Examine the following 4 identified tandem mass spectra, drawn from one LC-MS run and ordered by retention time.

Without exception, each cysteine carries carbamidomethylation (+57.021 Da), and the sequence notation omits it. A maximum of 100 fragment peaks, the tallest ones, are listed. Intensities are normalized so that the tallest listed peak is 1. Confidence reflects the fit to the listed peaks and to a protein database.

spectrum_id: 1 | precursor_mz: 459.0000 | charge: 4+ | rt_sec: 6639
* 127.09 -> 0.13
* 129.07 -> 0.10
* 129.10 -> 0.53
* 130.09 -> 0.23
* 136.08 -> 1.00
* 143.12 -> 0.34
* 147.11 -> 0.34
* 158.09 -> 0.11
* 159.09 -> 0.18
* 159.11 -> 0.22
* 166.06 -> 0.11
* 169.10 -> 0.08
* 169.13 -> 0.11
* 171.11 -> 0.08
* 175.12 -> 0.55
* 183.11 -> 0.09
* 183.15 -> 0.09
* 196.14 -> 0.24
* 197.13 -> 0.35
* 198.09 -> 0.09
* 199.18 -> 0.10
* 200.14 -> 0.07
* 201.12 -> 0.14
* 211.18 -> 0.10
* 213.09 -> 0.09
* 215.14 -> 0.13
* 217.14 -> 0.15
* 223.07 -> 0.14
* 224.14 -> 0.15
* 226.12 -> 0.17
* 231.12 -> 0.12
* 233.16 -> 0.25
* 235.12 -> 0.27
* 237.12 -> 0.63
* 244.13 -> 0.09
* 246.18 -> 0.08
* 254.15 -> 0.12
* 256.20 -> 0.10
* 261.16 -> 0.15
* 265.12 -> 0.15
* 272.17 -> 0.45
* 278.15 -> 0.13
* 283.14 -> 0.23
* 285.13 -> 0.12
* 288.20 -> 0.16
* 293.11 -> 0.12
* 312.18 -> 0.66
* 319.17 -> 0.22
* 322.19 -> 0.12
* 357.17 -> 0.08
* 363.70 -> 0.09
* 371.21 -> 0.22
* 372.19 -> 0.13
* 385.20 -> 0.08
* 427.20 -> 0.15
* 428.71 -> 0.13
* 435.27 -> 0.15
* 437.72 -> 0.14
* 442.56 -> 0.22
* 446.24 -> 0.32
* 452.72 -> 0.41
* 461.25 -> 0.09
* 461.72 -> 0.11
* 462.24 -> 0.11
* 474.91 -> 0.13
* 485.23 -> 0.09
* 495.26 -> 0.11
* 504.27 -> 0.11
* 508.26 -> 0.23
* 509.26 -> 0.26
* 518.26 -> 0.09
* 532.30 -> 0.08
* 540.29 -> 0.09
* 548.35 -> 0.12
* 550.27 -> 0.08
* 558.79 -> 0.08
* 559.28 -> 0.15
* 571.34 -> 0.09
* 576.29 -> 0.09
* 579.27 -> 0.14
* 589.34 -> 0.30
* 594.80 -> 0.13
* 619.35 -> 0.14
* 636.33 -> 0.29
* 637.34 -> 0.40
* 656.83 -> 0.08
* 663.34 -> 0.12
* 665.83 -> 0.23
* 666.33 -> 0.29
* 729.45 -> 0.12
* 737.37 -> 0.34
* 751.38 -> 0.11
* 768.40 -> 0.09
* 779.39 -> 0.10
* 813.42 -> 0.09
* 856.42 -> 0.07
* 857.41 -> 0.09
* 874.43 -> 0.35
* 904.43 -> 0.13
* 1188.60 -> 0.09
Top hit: QIFLGGVDKHTQFWR at M+1 90%
Modified residues: none
Monoisotopic mass: 1830.9529 Da
Residues the ladder does not order: Q1-L4, G6-V7, D8-K9, F13-W14
What each peak is:
y1: 175.12
y3: 508.26
y4: 636.33
y5: 737.37
y6: 874.43
y6(2+): 437.72
y8(2+): 559.28
y10(2+): 637.34
y11(2+): 665.83
y1-17: 158.09
y6-18: 856.42
y6-17: 857.41
y6-18(2+): 428.71
y8-18(2+): 550.27
y11-18(2+): 656.83
b2-18: 224.14
b3-18: 371.21
b3-17: 372.19
b8-17: 813.42
immonium W: 159.09
y11(2+) M+1: 666.33

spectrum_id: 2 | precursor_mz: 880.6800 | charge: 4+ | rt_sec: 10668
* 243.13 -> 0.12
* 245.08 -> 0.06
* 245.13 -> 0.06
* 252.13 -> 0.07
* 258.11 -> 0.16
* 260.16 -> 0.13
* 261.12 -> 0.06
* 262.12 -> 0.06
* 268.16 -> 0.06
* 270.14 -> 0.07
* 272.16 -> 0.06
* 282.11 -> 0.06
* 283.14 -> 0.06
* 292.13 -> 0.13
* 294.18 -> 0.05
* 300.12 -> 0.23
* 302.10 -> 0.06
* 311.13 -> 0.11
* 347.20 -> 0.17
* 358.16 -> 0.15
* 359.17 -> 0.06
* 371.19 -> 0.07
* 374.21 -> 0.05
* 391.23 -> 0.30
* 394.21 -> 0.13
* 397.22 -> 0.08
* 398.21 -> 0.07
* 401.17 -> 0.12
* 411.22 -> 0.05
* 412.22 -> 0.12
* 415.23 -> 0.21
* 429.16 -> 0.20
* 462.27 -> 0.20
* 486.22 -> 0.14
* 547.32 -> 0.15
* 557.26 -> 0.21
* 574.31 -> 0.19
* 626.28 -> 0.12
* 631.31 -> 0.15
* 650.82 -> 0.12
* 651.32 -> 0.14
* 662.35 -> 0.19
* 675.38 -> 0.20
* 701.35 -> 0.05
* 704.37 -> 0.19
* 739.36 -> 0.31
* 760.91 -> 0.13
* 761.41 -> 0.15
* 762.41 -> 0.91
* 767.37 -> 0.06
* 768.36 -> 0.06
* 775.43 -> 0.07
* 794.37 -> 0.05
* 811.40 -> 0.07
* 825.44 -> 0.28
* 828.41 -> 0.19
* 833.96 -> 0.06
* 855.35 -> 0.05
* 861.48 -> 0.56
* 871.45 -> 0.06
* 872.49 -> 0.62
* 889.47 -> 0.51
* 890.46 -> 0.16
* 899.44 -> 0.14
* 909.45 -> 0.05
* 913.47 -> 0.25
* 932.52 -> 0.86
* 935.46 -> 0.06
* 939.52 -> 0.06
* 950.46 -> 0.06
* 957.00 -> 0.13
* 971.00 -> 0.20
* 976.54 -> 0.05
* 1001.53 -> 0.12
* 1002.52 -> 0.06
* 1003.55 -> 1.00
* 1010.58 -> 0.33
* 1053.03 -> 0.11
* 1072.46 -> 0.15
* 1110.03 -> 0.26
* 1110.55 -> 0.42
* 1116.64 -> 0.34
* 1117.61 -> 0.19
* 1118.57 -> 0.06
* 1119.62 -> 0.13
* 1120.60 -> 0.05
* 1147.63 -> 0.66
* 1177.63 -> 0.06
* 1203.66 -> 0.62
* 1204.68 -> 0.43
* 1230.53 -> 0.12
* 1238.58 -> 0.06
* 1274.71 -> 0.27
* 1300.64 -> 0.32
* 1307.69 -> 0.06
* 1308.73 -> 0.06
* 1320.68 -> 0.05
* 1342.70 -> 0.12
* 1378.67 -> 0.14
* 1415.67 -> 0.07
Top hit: RIEVEQALAHPYLEQYYDPSDEPIAEAPFK at M+1 85%
Modified residues: none
Monoisotopic mass: 3517.7042 Da
Residues the ladder does not order: R1-L8, P11-Y12, P19-D21, A25-E26, F29-K30
What each peak is:
y2: 294.18
y3: 391.23
y4: 462.27
y6: 662.35
y7: 775.43
y8: 872.49
y9: 1001.53
y12: 1300.64
y12(2+): 650.82
y13: 1415.67
b8: 939.52
b9: 1010.58
b10: 1147.63
b10(2+): 574.31
b12(2+): 704.37
b13(2+): 760.91
b14(2+): 825.44
b15(2+): 889.47
b16(2+): 971.00
b18(2+): 1110.03
y3-17: 374.21
a10: 1119.62
internal-DPS-18: 282.11
internal-DPS: 300.12
internal-EVE: 358.16
internal-LEQ: 371.19
internal-EPIA: 411.22
internal-PSDE: 429.16
internal-EVEQ: 486.22
internal-PYLEQ: 631.31
y12(2+) M+1: 651.32
b13(2+) M+1: 761.41

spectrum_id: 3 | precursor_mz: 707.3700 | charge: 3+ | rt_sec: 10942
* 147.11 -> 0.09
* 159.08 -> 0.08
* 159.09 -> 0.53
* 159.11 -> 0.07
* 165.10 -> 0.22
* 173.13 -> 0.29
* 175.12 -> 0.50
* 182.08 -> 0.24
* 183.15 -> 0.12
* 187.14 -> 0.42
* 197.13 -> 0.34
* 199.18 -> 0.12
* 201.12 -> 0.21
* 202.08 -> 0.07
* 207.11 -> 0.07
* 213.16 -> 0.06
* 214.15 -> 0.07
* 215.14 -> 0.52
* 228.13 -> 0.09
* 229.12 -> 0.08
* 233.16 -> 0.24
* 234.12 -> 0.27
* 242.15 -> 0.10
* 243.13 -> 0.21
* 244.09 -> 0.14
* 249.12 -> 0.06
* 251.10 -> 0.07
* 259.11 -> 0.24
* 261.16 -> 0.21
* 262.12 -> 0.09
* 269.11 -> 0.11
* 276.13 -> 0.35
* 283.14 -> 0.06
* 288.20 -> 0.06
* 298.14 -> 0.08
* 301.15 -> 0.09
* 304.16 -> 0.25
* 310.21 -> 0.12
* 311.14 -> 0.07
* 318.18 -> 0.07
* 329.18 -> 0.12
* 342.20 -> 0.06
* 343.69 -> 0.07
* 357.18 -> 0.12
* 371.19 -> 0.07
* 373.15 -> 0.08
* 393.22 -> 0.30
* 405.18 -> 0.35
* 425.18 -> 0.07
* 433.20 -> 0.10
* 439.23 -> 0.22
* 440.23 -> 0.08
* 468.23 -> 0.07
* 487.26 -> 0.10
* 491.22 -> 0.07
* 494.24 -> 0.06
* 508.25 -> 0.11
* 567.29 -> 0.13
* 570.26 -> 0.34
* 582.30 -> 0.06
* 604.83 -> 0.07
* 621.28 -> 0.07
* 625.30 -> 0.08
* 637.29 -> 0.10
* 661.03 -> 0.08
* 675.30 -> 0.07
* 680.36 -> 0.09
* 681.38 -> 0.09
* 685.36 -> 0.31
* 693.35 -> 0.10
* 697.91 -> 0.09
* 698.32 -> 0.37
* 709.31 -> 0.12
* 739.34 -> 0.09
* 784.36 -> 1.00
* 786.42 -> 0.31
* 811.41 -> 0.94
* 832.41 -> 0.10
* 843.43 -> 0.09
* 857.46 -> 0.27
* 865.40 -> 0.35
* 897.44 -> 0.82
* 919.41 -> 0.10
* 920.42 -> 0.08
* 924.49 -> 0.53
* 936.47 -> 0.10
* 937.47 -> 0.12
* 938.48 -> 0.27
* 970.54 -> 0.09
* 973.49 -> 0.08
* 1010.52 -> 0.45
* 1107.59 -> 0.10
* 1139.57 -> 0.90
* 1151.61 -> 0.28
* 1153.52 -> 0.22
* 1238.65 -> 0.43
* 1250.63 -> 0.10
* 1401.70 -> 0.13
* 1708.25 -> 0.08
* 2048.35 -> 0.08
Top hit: LTLENFYSNLILQHEER at M+1 85%; or LTLEN[Deamidated]FYSNLILQHEER 5%
Modified residues: none
Monoisotopic mass: 2118.0746 Da
Residues the ladder does not order: L1-T2, L3-F6, N9-L10
What each peak is (best match):
y1: 175.12
y2: 304.16
y3: 433.20
y4: 570.26
y5: 698.32
y6: 811.41
y7: 924.49
y9: 1151.61
y10: 1238.65
y11: 1401.70
b2: 215.14
b2-18: 197.13
b3-18: 310.21
a2: 187.14
internal-LEN: 357.18
internal-NFY: 425.18
internal-LQHE: 508.25

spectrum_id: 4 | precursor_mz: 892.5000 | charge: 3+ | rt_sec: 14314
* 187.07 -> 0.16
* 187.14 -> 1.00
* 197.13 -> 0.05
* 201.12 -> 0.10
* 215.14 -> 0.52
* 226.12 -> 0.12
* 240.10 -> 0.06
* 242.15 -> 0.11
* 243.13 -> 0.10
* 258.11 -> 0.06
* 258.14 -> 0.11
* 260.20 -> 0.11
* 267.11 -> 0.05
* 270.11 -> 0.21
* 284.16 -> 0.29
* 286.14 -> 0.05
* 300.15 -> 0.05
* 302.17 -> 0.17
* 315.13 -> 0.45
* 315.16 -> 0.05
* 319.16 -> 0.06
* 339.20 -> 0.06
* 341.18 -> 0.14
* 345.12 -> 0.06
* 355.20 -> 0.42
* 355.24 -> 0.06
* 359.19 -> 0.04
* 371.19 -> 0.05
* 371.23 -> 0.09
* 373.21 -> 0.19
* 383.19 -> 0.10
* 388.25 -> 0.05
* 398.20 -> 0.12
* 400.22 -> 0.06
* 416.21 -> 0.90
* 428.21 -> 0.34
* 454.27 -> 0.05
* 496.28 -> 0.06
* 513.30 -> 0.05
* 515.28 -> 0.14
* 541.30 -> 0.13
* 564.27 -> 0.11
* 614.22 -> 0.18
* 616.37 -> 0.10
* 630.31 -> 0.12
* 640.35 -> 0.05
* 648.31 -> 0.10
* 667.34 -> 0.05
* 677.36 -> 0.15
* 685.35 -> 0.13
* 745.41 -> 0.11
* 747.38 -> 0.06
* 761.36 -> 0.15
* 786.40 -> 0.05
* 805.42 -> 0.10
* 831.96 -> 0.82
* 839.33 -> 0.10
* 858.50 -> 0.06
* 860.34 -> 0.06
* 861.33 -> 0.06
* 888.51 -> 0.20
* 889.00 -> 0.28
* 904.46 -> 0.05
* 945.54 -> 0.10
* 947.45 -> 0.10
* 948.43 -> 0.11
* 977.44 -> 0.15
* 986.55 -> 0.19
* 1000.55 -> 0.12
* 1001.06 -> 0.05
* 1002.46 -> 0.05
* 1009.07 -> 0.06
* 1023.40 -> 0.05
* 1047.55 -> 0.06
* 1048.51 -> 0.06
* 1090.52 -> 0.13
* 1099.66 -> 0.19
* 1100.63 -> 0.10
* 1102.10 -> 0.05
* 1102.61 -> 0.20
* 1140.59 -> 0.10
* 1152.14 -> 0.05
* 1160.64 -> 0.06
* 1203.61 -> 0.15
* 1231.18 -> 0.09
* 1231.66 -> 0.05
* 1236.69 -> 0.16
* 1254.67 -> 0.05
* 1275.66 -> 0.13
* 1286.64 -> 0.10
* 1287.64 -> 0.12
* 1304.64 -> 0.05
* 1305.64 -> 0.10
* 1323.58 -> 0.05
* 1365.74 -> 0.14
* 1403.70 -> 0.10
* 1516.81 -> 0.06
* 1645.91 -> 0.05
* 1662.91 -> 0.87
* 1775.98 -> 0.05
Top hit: TISAVGEQLLPTVEHLQLELDQLK at M+1 90%
Modified residues: none
Monoisotopic mass: 2673.4589 Da
Residues the ladder does not order: T1-I2, G6-E7, P11-V13, H15-L16, L20-D21, L23-K24
What each peak is:
y2: 260.20
y3: 388.25
y5: 616.37
y6: 745.41
y7: 858.50
y8: 986.55
y10: 1236.69
y11: 1365.74
y14: 1662.91
y14(2+): 831.96
y15: 1775.98
y15(2+): 888.51
y17(2+): 1009.07
y19(2+): 1102.10
b2: 215.14
b3: 302.17
b4: 373.21
b8: 786.40
y3-17: 371.23
y17-17(2+): 1000.55
b2-18: 197.13
b3-18: 284.16
b4-18: 355.20
b5-18: 454.27
a2: 187.14
internal-GE: 187.07
internal-IS: 201.12
internal-EQ-18: 240.10
internal-QL: 242.15
internal-LE: 243.13
internal-EQ: 258.11
internal-SAV: 258.14
internal-EH: 267.11
internal-VGE: 286.14
internal-GEQ: 315.13
internal-SAVG: 315.16
internal-QLL: 355.24
internal-EQL: 371.19
internal-GEQL: 428.21
internal-PTVEH: 564.27
internal-PTVEHL: 677.36
y19(2+) M+1: 1102.61

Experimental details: The sample was sourced from Homo sapiens. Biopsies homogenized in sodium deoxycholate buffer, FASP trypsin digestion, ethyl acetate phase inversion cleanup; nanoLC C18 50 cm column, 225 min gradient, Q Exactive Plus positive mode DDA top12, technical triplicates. Experimental condition: material: colon mucosa biopsy (sigmoid); clinical group: ulcerative colitis (non-inflamed tissue); method: nanoLC C18, Q Exactive Plus, positive DDA, label-free. Cleavage enzyme: trypsin. Fragmentation technique: HCD.